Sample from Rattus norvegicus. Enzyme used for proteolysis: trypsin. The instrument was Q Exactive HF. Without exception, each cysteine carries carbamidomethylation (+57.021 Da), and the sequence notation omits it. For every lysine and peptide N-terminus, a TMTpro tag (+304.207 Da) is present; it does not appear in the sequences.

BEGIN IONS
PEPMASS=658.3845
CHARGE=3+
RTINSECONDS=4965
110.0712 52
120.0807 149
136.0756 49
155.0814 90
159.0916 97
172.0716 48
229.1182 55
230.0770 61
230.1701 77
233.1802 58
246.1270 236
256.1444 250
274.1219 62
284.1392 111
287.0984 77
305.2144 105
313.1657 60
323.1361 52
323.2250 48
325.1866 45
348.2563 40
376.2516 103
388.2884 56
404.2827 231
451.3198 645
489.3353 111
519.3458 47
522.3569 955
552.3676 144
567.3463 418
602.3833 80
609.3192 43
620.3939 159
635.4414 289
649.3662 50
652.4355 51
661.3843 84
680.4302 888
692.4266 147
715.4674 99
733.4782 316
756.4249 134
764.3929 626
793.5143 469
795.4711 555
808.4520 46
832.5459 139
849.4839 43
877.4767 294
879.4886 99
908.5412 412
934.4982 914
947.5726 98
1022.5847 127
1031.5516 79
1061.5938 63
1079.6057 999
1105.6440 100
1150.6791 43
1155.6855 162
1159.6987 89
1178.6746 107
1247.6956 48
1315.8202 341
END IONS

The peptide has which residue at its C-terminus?
It is lysine (K).

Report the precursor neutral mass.
Mass (neutral) 1972.132 Da, computed as (m/z − 1.00728) × 3.

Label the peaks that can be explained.
1079.61: b7
522.36: y2
680.43: b3
451.32: y1
795.47: y4
793.51: b4
567.35: b2
908.54: b5
635.44: y3
246.13: internal CI-28
404.28: b1
1022.58: b6
1178.67: b8
305.21: tag ion
287.10: internal DNG
1061.59: b7-18
274.12: internal CI
230.08: internal DN
229.12: internal LD
652.44: a3
136.08: imm Y
172.07: internal NG
1150.68: a8

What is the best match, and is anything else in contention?
VYLLDNGVCIAK (almost certain, 99%)